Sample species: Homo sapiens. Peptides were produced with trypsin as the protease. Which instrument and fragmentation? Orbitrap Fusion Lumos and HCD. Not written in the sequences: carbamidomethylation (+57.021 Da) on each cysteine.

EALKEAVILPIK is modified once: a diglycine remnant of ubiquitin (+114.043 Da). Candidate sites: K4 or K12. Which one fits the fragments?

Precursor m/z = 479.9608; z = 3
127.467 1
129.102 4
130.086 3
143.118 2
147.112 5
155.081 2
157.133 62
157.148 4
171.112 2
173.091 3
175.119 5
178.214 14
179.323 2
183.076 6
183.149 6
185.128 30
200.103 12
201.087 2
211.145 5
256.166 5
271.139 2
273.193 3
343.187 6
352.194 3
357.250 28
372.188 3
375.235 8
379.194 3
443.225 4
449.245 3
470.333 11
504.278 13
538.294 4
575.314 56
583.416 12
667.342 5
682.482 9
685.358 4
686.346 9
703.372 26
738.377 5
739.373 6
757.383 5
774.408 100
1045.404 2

The location is K4: EALK[+114.0429]EAVILPIK. Putting the modification on K4 matches y3+ at 357.250, y4+ at 470.333 and y5+ at 583.416; putting it on K12 does not.

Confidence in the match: 99%
Assignments: y1+ (147.112), y3+ (357.250), y4+ (470.333), y5+ (583.416), y6+ (682.482), b2+ (201.087), y1-H2O+ (129.102), y1-NH3+ (130.086), b2-H2O+ (183.076), b4-H2O+ (538.294), b5-H2O+ (667.342), b6-H2O+ (738.377), a2+ (173.091), internal K[+114.0429]EA (443.225)